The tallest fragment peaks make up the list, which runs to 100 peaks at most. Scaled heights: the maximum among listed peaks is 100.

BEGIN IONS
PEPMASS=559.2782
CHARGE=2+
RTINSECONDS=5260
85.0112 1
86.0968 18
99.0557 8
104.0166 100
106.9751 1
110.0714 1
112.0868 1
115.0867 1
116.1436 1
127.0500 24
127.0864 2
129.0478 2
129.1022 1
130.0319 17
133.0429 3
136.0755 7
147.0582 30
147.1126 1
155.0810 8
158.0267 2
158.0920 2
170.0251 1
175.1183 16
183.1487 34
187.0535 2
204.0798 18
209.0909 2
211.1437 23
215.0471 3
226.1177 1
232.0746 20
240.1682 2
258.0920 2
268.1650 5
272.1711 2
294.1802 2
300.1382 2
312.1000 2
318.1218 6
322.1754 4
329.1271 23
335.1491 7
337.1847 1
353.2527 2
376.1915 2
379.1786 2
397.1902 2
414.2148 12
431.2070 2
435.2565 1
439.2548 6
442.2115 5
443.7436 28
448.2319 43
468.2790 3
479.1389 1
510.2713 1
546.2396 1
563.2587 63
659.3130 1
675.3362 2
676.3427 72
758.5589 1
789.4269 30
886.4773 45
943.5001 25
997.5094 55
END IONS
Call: C[Propionamide]GPLIDLC[Carbamidomethyl]R
Assignment confidence: 0.90
Chemical formula: C46H80N14O14S2 | Calculated mass: 1116.5420 Da | Mass error: -0.1 ppm | Share of listed intensity explained: 67% | Backbone bonds with an ion: 8 of 8 | Neutral mass: 1116.542 Da | Residues whose order the peaks leave open: none
Assignments: 676.3427 -> y5; 563.2587 -> y4; 886.4773 -> y7; 448.2319 -> y3; 183.1487 -> PL-CO internal; 789.4269 -> y6; 147.0582 -> a1; 443.7436 -> y7(2+); 943.5001 -> y8; 211.1437 -> PL internal; 329.1271 -> b3; 232.0746 -> b2; 86.0968 -> immonium L/I; 204.0798 -> a2; 175.1183 -> y1; 414.2148 -> a4; 155.0810 -> GP internal; 335.1491 -> y2; 318.1218 -> y2-NH3; 439.2548 -> PLID internal; 442.2115 -> b4; 268.1650 -> GPL internal; 133.0429 -> immonium C(cam); 127.0864 -> GP-CO internal; 431.2070 -> y3-NH3; 158.0920 -> y1-NH3; 659.3130 -> y5-NH3; 112.0868 -> immonium R-NH3

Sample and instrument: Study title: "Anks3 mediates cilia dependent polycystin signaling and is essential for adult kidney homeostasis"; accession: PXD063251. The biological source of the sample is Mus musculus. Sample conditions: strain: Pkd1 flox/flox; Pax8rtTA; TetOCre; material: primary kidney cell culture; extract: anti-Anks3 immunoprecipitate, 75 kDa gel band. Peptides were produced with trypsin as the protease. The peptides were measured on Q Exactive Plus.